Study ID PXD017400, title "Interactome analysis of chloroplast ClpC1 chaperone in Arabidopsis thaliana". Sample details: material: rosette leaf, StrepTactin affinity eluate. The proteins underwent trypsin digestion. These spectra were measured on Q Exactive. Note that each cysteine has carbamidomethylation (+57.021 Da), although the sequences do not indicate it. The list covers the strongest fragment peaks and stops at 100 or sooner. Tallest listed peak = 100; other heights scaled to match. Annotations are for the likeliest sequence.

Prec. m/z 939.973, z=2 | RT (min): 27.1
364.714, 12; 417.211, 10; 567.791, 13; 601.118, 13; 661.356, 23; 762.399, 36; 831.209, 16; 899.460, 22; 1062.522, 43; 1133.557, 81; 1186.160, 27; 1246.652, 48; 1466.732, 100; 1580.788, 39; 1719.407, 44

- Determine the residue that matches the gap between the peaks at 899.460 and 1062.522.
  With a residue mass of 163.063, tyrosine (Y) matches the gap of 163.062.

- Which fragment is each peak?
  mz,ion
661.356,y(6)
762.399,y(7)
899.460,y(8)
1062.522,y(9)
1133.557,y(10)
1246.652,y(11)
1466.732,y(13)
1580.788,y(14)

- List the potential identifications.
  ANLNGYLAYHTGQSLEK
Confidence: 0.99

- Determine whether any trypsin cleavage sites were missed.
  No site was missed.